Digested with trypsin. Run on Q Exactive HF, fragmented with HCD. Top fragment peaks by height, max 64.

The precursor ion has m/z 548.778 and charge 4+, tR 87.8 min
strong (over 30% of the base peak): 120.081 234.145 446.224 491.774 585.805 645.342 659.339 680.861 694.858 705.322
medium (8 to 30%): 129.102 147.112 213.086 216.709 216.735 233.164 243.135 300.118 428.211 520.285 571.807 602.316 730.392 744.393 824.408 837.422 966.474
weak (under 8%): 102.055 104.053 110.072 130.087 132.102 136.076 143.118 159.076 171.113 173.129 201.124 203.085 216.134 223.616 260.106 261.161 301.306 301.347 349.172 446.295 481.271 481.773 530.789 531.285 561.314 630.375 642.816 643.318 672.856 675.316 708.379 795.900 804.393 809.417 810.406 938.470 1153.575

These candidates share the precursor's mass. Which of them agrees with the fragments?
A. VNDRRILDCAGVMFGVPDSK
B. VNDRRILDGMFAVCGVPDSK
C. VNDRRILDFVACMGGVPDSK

It is B, VNDRRILDGMFAVCGVPDSK. Count of matched b and y ions: 9 for A, 16 for B and 10 for C.

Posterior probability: 99%
Peak assignments:
147.112 → y1
234.145 → y2
349.172 → y3
446.224 → y4
223.616 → y4 2+
602.316 → y6
705.322 → y7
804.393 → y8
491.774 → b8 2+
520.285 → b9 2+
585.805 → b10 2+
659.339 → b11 2+
694.858 → b12 2+
744.393 → b13 2+
795.900 → b14 2+
824.408 → b15 2+
129.102 → y1-H2O
130.087 → y1-NH3
216.134 → y2-H2O
428.211 → y4-H2O
1153.575 → b10-NH3
143.118 → internal-AV-CO
171.113 → internal-AV
203.085 → internal-VC
213.086 → internal-PD
260.106 → internal-VCG
300.118 → internal-PDS
104.053 → immonium M
120.081 → immonium F